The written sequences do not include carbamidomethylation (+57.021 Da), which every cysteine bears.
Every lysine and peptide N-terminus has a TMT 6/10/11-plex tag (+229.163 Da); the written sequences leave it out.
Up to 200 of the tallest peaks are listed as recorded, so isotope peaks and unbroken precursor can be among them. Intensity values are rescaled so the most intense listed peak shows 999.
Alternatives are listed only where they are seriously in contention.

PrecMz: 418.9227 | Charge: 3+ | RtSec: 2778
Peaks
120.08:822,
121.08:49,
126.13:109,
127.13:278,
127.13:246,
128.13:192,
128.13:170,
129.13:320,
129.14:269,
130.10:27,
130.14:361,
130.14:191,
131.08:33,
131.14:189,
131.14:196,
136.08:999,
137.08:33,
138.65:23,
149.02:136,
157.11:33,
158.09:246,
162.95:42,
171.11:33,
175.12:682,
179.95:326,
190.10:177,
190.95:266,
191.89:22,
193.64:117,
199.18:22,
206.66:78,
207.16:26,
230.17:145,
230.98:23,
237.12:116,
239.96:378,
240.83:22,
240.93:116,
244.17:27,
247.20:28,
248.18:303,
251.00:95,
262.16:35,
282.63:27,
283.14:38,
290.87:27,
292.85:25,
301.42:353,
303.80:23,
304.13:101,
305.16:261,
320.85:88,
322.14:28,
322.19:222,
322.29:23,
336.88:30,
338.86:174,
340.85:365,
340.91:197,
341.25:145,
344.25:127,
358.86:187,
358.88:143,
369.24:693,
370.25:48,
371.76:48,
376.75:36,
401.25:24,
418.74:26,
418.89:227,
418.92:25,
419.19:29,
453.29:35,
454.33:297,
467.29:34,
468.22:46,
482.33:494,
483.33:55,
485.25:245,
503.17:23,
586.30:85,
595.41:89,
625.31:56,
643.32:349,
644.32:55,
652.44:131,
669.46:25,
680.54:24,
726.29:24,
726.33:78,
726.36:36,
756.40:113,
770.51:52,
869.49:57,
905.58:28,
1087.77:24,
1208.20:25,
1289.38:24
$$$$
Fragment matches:
175.12 → y1 +R
322.19 → y2 +F
485.25 → y3 +Y
586.30 → y4 +T
643.32 → y5 +G
756.40 → y6 +L
869.49 → y7 +L
193.64 → b1++ +R
669.46 → b4 +LLG
770.51 → b5 +T
467.29 → b6++ +Y
157.11 → y1-H2O
158.09 → y1-NH3
305.16 → y2-NH3
468.22 → y3-NH3
625.31 → y5-H2O
482.33 → b2-NH3
595.41 → b3-NH3
652.44 → b4-NH3
376.75 → b5-H2O++
418.92 → p+++
171.11 → internal LG
304.13 → internal GTY-H2O
322.14 → internal GTY
120.08 → immonium F
136.08 → immonium Y
230.17 → cleaved tag
126.13 → tag reporter
127.13 → tag reporter
127.13 → tag reporter
128.13 → tag reporter
128.13 → tag reporter
129.13 → tag reporter
129.14 → tag reporter
130.14 → tag reporter
130.14 → tag reporter
131.14 → tag reporter
131.14 → tag reporter
121.08 → immonium F isotope
137.08 → immonium Y isotope
483.33 → b2-NH3 isotope
644.32 → y5 isotope
Peptide: RLLGTYFR - very strong, 99%
Mods: only the fixed ones
Elemental formula: C56[13C]4H96N15[15N]O13
Bonds covered: 7 of 7
Organism: Mus musculus
Neutral mass: 1253.746 Da

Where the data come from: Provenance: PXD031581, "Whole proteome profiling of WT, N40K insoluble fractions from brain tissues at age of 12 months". The sample originates from Mus musculus. Digestion of the proteins employed trypsin. Fragmentation by HCD; spectra measured on Q Exactive HF.